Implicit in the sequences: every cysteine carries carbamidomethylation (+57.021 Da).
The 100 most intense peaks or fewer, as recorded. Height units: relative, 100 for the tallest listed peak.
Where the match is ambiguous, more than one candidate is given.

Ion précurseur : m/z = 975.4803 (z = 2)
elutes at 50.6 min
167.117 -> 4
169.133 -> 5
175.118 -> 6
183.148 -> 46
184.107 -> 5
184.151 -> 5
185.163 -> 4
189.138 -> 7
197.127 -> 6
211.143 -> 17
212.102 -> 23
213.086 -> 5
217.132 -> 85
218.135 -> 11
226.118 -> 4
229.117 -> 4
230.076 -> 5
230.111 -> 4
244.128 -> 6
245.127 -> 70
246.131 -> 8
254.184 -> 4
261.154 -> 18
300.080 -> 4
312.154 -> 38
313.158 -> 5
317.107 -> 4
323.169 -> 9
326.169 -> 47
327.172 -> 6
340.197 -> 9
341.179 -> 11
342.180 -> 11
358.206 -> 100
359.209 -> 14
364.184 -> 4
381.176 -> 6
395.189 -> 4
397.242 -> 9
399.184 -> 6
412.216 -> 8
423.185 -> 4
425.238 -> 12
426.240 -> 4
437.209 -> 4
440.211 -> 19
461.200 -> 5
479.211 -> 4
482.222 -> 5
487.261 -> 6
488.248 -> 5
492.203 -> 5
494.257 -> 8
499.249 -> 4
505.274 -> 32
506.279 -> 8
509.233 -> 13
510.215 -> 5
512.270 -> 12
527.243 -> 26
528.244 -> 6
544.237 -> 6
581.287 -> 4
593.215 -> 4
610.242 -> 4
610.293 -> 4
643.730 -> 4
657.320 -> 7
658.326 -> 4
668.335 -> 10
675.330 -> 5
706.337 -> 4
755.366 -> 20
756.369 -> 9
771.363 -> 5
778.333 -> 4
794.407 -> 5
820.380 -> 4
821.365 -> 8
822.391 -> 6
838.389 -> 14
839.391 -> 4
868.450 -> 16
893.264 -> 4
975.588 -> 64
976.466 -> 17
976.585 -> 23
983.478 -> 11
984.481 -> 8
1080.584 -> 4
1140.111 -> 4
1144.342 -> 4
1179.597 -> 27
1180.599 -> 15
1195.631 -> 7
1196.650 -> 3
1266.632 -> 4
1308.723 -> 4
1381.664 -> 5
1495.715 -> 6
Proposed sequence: (+26.02)-FAPLDNSPVDISYFPNK (prob. 0.90)
PTMs: an acetaldehyde adduct on the N-terminus
Calculated mass: 1948.9571 Da
Error: -5.7 ppm
Explained intensity: 70%
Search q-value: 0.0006
Source protein: DUF2911 domain-containing protein (Fjoh_4199, A5FC63)
Taxon: Flavobacterium johnsoniae
Precursor neutral mass: 1948.946 Da
Order not fixed by the main ion series: F1-A2, L4-N6, P8-V9, N16-K17
Fragment ions: 261.154 is y2+, 358.206 is y3+, 505.274 is y4+, 668.335 is y5+, 755.366 is y6+, 868.450 is y7+, 983.478 is y8+, 1179.597 is y10+, 1266.632 is y11+, 245.127 is b2+, 342.180 is b3+, 771.363 is b7+, 244.128 is y2-NH3+, 340.197 is y3-H2O+, 341.179 is y3-NH3+, 487.261 is y4-H2O+, 488.248 is y4-NH3+, 217.132 is a2+, 169.133 is int PV-CO, 183.148 is int PL-CO, 184.107 is int PN-CO, 197.127 is int PV, 211.143 is int PL, 212.102 is int PN, 229.117 is int LD, 230.076 is int DN, 312.154 is int PVD, 317.107 is int DNS, 326.169 is int PLD, 364.184 is int ISY, 399.184 is int SPVD, 425.238 is int PVDI, 440.211 is int PLDN, 479.211 is int DISY, 512.270 is int PVDIS, 527.243 is int PLDNS, 675.330 is int PVDISY, 184.151 is int PL-CO 13C, 218.135 is a2+ 13C, 246.131 is b2+ 13C, 313.158 is int PVD 13C, 327.172 is int PLD 13C, 359.209 is y3+ 13C, 426.240 is int PVDI 13C, 506.279 is y4+ 13C, 528.244 is int PLDNS 13C, 756.369 is y6+ 13C, 984.481 is y8+ 13C, 1180.599 is y10+ 13C

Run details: The sample comes from Flavobacterium johnsoniae UW101. Experimental condition: strain: UW101; material: soluble fraction; extract: SDS-PAGE gel bands, trypsin digest. Protease for the digest: trypsin. Data acquired on Orbitrap Fusion Lumos.